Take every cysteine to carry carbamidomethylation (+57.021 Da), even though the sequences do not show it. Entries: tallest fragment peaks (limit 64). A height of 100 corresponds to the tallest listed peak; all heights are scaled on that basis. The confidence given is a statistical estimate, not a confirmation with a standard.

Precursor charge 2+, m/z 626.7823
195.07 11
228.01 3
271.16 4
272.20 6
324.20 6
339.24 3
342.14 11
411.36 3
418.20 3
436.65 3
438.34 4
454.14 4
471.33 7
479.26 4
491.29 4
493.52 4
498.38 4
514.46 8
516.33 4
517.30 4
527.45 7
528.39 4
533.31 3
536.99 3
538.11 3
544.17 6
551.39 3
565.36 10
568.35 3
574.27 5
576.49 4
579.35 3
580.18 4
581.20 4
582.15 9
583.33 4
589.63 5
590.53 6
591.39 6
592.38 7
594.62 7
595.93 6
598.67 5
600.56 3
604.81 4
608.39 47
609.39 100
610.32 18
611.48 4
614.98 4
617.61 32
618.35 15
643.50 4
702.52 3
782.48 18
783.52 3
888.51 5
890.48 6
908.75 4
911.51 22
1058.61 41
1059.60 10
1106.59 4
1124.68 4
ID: GHFEGDAQTYK, probability 99%
Elemental formula: C55H77N15O19 | Monoisotopic mass: 1251.5520 Da | Error: -1.6 ppm | Cleavages seen: 5 of 10 | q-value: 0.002 | Measured neutral mass: 1251.550 Da
Peak annotations: y3 at 411.36, y7 at 782.48, y8 at 911.51, y9 at 1058.61, b2 at 195.07, b3 at 342.14, b4 at 471.33, b10 at 1106.59, y5-H2O at 592.38, b3-H2O at 324.20, precursor-H2O++ at 617.61, y7 isotope at 783.52, y9 isotope at 1059.60

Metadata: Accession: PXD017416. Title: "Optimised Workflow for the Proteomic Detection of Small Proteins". The analysed material came from Bacillus subtilis subsp. subtilis str. 168. Recorded for this sample: strain: 168 trp+; material: cells; extract: trypsin digest; method: LTQ Orbitrap Elite, CID. Proteins were digested with trypsin. Spectra were acquired by CID fragmentation. Fragment tolerance: 0.5 m/z.